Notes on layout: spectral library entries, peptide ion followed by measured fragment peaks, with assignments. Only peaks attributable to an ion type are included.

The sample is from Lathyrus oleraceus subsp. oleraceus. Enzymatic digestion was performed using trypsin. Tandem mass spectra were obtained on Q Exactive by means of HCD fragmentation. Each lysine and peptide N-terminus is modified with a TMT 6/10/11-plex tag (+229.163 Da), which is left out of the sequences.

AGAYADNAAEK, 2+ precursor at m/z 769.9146
136.076|0.07 <imm(Y)>
186.087|0.01 <internal NA>
230.077|0.02 <internal DN>
230.170|1.00 <tag ion>
257.124|0.02 <internal NAA>
273.212|0.20 <a1>
292.130|0.01 <internal GAY>
301.114|0.04 <internal ADN>
301.207|0.22 <b1>
330.234|0.04 <a2>
358.228|0.26 <b2>
363.166|0.01 <internal GAYA>
376.275|0.31 <y1>
401.271|0.23 <a3>
429.266|0.31 <b3>
487.309|0.03 <y2-H2O>
505.318|0.13 <y2>
564.334|0.12 <a4>
576.355|0.11 <y3>
592.329|0.20 <b4>
635.369|0.03 <a5>
647.393|0.07 <y4>
663.368|0.07 <b5>
744.407|0.02 <y5-NH3>
761.436|0.14 <y5>
778.393|0.27 <b6>
859.439|0.02 <y6-NH3>
864.436|0.02 <a7>
876.463|0.05 <y6>
892.437|0.16 <b7>
935.482|0.03 <a8>
947.498|0.06 <y7>
963.472|0.12 <b8>
1034.510|0.06 <b9>
1110.557|0.03 <y8>
1163.553|0.03 <b10>
1238.623|0.03 <y10>
Match confidence: 99%

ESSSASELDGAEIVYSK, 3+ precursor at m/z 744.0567
136.076|0.19 <imm(Y)>
173.056|0.11 <internal DG>
185.165|0.08 <internal IV-CO>
199.071|0.25 <internal SE-H2O>
201.087|0.13 <internal AE>
213.160|0.04 <internal IV>
215.139|0.14 <internal EL-CO>
217.082|0.17 <internal SE>
225.123|0.07 <internal EL-H2O>
229.118|0.09 <internal LD>
230.170|0.68 <tag ion>
243.134|0.10 <internal EL>
244.092|0.12 <internal DGA>
258.108|0.09 <internal GAE>
286.140|0.15 <internal LDG>
331.217|0.06 <a1>
359.213|0.12 <b1>
376.275|0.76 <y1>
445.297|0.06 <y2-H2O>
446.245|0.11 <b2>
463.308|0.91 <y2>
533.277|0.14 <b3>
592.315|0.05 <a4>
602.296|0.16 <b4-H2O>
608.359|0.04 <y3-H2O>
620.308|0.39 <b4>
626.371|1.00 <y3>
663.348|0.11 <a5>
673.333|0.13 <b5-H2O>
691.346|0.58 <b5>
725.438|0.47 <y4>
750.382|0.06 <a6>
760.366|0.28 <b6-H2O>
778.378|0.42 <b6>
838.525|0.08 <y5>
879.426|0.13 <a7>
889.410|0.15 <b7-H2O>
907.420|0.81 <b7>
967.566|0.04 <y6>
1020.503|0.08 <b8>
1135.533|0.18 <b9>
1192.554|0.07 <b10>
1263.592|0.08 <b11>
1392.636|0.06 <b12>
Match confidence: 99%